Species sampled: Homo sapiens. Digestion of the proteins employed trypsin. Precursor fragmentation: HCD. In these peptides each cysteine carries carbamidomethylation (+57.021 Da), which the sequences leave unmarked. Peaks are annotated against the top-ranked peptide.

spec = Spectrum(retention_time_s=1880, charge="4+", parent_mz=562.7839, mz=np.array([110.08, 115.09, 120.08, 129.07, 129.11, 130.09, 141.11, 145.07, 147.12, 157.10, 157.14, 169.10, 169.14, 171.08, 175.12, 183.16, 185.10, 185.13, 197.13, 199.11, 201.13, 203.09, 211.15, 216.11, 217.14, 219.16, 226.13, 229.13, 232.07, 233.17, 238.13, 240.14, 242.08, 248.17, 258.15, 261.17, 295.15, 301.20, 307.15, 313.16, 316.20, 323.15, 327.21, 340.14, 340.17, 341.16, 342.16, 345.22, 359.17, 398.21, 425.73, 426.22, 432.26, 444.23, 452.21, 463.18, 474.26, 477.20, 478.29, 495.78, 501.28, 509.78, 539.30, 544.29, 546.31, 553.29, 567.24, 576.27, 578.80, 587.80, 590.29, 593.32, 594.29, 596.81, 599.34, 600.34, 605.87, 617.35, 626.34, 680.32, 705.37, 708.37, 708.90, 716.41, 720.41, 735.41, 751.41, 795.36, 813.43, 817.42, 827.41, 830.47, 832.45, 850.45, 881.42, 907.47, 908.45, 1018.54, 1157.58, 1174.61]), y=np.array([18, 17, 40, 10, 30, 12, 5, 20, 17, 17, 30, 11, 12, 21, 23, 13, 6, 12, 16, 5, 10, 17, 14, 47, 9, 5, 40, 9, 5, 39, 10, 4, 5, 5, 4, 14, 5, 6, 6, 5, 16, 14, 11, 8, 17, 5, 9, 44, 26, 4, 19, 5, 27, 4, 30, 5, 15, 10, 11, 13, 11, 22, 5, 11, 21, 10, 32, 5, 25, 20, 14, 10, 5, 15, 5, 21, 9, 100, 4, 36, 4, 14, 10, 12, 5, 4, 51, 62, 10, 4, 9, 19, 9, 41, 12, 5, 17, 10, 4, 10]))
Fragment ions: 340.17 [b9^3], 908.45 [b17^2]
Hits:
1. FILHHSDPASSPQNVANSPTK as its M+1 isotope (0.35)
2. FILHHSDPASSPQ[Deamidated]NVANSPTK (0.10)
3. FILHHSDPASSPQNVAN[Deamidated]SPTK (0.10)
4. FILHHSDPASSPQN[Deamidated]VANSPTK (0.05)
5. something unlisted (0.40)